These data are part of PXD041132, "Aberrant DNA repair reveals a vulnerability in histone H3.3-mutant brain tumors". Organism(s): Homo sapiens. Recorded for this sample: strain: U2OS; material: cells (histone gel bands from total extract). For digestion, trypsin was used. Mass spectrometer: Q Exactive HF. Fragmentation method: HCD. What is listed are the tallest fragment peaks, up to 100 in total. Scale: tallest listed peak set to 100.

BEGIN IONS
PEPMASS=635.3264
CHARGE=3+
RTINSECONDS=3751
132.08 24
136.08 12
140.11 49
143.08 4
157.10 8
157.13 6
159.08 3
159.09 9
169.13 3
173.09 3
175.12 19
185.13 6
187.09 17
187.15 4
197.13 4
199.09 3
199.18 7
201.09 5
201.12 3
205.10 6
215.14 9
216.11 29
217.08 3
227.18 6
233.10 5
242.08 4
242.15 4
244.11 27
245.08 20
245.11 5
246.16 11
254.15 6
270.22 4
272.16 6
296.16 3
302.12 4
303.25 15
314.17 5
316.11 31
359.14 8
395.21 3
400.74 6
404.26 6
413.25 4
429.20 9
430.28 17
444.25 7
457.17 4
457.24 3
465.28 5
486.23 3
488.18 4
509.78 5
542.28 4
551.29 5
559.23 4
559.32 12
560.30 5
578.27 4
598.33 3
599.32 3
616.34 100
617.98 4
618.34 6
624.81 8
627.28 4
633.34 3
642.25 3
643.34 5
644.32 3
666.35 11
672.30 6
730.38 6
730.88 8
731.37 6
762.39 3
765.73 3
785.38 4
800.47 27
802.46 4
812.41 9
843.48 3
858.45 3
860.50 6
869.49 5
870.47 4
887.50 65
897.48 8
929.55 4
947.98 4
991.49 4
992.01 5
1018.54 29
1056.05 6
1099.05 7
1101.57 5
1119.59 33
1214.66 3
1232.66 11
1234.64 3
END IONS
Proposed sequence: GWDEALLTMSK(prop)GEK(prop)AR [90%]
Modifications: propionylation on K11 and propionylation on K14
Elemental formula: C83H134N22O27S
Matched intensity: 65%
Bonds covered: 13 of 15
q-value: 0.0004
Protein: Peptidyl-prolyl cis-trans isomerase FKBP3 (FKBP3, Q00688)
Position in protein: 174-189
Species: Homo sapiens
Precursor neutral mass: 1902.957 Da
Residues the ladder does not order: G1-W2, A5-L6
Fragment ions:
175.12	y1+
246.16	y2+
430.28	y3+
559.32	y4+
616.34	y5+
800.47	y6+
400.74	y6++
887.50	y7+
444.25	y7++
1018.54	y8+
509.78	y8++
1119.59	y9+
560.30	y9++
1232.66	y10+
244.11	b2+
359.14	b3+
488.18	b4+
672.30	b6+
785.38	b7+
413.25	y3-NH3+
598.33	y5-H2O+
599.32	y5-NH3+
869.49	y7-H2O+
870.47	y7-NH3+
1101.57	y9-H2O+
551.29	y9-H2O++
1214.66	y10-H2O+
216.11	a2+
157.13	AL-CO internal
173.09	EA-CO internal
185.13	AL internal
187.15	LT-CO internal
197.13	LT-H2O internal
199.18	LL-CO internal
201.09	EA internal
205.10	TM-CO internal
215.14	LT internal
217.08	DE-CO internal
227.18	LL internal
233.10	TM internal
242.15	K(prop)G internal
245.08	DE internal
254.15	SK(prop)-H2O internal
272.16	SK(prop) internal
296.16	EK(prop)-H2O internal
302.12	WD internal
314.17	EK(prop) internal
316.11	DEA internal
429.20	DEAL internal
159.09	imm. W